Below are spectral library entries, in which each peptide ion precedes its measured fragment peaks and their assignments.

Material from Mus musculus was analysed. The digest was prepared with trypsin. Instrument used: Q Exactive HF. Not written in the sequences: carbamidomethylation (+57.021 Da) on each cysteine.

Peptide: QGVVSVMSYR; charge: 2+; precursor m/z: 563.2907
742.356 / 999 y6
120.081 / 619
841.423 / 551 y7
129.102 / 485
168.077 / 437 b2-18
136.076 / 434 imm. Y
175.119 / 388 y1
1111.501 / 385
662.327 / 312
110.072 / 305
655.325 / 295 y5
285.156 / 294 b3
267.145 / 289 b3-18
147.113 / 284
268.129 / 273 b3-17
186.087 / 211 b2
240.134 / 202
1107.562 / 201
130.086 / 178
940.502 / 169
425.213 / 160 y3
173.129 / 158
251.150 / 143
997.501 / 136
724.347 / 125 y6-18
201.124 / 108
230.114 / 107
321.155 / 97 y2-17
278.152 / 96
539.228 / 83 y4-17
559.318 / 82
223.108 / 77
338.182 / 76 y2
207.113 / 75
408.189 / 72 y3-17
672.312 / 69
436.223 / 66
339.202 / 66
345.141 / 59
888.386 / 54
435.235 / 52
422.170 / 52
559.227 / 51
366.215 / 50 b4-18
876.422 / 48
318.148 / 47 int. SVM
357.176 / 47
416.156 / 47
528.328 / 46
355.162 / 44
372.191 / 44
338.219 / 44
791.356 / 43
454.232 / 38 b5-17
430.232 / 38
766.369 / 35
763.375 / 33
484.325 / 32
487.739 / 31
823.412 / 30 y7-18
526.267 / 30
702.382 / 29
612.298 / 29
714.411 / 28
Reliability: 0.99